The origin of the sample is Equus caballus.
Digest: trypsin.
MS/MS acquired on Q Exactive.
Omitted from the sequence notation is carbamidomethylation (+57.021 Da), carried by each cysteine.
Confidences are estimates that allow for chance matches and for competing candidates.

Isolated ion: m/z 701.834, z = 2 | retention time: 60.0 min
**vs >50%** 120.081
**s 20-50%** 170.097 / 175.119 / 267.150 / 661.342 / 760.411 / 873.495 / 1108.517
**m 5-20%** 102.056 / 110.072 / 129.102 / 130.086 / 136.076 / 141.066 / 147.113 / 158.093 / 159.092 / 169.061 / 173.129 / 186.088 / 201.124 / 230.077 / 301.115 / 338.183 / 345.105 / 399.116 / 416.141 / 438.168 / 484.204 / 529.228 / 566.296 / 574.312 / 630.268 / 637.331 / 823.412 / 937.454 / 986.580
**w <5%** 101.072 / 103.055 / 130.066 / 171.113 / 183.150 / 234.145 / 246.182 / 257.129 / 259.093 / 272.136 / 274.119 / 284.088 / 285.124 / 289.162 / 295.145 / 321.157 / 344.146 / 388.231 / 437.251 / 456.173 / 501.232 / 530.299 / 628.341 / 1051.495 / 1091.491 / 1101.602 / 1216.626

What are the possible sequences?
FFGNNWAEVYR (99%)

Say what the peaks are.
mz,ion
102.056,imm(E)
120.081,imm(F)
136.076,imm(Y)
158.093,y1-17
159.092,imm(W)
175.119,y1
267.150,a2
295.145,b2
321.157,y2-17
338.183,y2
437.251,y3
566.296,y4
637.331,y5
823.412,y6
937.454,y7
1051.495,y8
1091.491,y9-17
1108.517,y9
Probably co-isolated: ANDDIIVSWVNR, charge 2, m/z 701.36; its peaks: b2 186.088, y2 289.162, b3 301.115, y3 388.231, b4 416.141, b5 529.228, y4 574.312, y5 661.342, y6 760.411, y7 873.495, y8 986.580, y9 1101.602